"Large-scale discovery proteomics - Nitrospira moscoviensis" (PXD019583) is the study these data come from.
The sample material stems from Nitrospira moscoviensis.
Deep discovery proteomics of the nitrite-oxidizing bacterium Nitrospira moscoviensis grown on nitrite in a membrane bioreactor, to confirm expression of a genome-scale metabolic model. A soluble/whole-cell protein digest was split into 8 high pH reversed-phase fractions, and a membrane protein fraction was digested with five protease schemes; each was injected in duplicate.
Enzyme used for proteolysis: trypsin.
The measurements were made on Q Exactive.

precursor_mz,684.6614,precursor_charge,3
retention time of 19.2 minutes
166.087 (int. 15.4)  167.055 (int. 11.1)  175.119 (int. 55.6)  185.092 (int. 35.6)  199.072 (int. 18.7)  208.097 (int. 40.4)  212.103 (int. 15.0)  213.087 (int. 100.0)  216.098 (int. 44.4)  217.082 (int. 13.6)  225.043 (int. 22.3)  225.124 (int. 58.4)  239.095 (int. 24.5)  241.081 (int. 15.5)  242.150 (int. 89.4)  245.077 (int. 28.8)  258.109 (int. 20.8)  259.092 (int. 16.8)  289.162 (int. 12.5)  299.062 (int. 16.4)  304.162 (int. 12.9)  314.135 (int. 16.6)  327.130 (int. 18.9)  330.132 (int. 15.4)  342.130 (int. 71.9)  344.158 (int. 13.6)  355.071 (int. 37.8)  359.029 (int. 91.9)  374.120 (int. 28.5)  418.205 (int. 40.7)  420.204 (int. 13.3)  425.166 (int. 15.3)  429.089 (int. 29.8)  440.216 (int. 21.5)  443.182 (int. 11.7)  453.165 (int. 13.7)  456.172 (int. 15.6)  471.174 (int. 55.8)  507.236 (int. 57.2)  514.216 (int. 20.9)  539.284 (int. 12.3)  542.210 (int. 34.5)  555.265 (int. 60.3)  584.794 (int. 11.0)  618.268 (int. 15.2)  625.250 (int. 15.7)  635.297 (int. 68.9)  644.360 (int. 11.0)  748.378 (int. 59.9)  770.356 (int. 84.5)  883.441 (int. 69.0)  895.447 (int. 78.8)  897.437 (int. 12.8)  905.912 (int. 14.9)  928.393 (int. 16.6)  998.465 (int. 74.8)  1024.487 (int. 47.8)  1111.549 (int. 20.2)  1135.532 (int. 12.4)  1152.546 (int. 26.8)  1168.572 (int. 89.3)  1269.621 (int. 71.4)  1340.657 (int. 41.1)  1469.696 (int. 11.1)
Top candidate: IQPDEEATGLDLSQHNER, almost certain
Mods: none
Elemental formula: C84H134N26O34
Calculated mass: 2050.9556 Da
Backbone bonds with an ion: 13 of 17
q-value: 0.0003
From protein: Ammonium transporter (amtB, A0A0K2G9S7)
Location: 421-438
Protein's organism: Nitrospira moscoviensis
Measured neutral mass: 2050.962 Da
Labelled peaks: 175.119 y1; 304.162 y2; 418.205 y3; 555.265 y4; 770.356 y6; 883.441 y7; 998.465 y8; 1111.549 y9; 1168.572 y10; 584.794 y10^2; 1269.621 y11; 1340.657 y12; 1469.696 y13; 905.912 y16^2; 242.150 b2; 225.124 b2-NH3; 330.132 int(EEA); 342.130 int(PDE); 374.120 int(DEE); 471.174 int(PDEE); 542.210 int(PDEEA)